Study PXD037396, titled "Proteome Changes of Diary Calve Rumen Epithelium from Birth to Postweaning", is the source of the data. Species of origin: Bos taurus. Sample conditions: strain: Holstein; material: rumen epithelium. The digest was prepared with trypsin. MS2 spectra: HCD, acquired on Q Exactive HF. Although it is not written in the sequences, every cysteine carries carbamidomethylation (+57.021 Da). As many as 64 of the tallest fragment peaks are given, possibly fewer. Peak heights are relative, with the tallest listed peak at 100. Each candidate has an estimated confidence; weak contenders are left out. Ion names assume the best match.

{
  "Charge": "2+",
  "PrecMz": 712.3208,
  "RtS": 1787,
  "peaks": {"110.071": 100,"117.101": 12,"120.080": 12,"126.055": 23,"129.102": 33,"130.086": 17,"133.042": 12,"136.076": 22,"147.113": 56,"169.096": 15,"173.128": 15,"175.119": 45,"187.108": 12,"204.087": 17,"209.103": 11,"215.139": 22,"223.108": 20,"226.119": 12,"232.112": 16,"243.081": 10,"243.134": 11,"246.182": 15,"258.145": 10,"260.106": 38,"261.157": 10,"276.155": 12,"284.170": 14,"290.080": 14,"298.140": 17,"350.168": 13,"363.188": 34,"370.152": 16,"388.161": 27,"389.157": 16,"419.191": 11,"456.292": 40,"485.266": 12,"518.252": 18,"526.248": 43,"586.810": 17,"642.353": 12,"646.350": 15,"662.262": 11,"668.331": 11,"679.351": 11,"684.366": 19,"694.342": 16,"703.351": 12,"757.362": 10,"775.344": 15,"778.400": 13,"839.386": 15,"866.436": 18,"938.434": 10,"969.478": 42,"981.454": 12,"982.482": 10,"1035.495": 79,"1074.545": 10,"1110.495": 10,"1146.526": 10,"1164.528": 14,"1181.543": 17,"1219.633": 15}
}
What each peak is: y1 at 147.113, y2 at 261.157, y6 at 778.400, y7 at 938.434, y8 at 1035.495, y8++ at 518.252, y9 at 1164.528, b2 at 260.106, y1-H2O at 129.102, y1-NH3 at 130.086, y4-NH3 at 485.266, y9-H2O at 1146.526, a2 at 232.112, PCFEQ internal at 662.262, PCFEQL internal at 775.344, F immonium at 120.080, C(cam) immonium at 133.042
Proposed sequence: VCEPCFEQLNK
How sure: near certain
Modifications: only the fixed ones | Molecular formula: C60H94N16O20S2 | Precursor mass error: -0.1 ppm | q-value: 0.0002 | Protein match: Hepatocyte growth factor-regulated tyrosine kinase substrate (HGS, Q0V8S0) | Residues: 211-221 | Precursor neutral mass: 1422.627 Da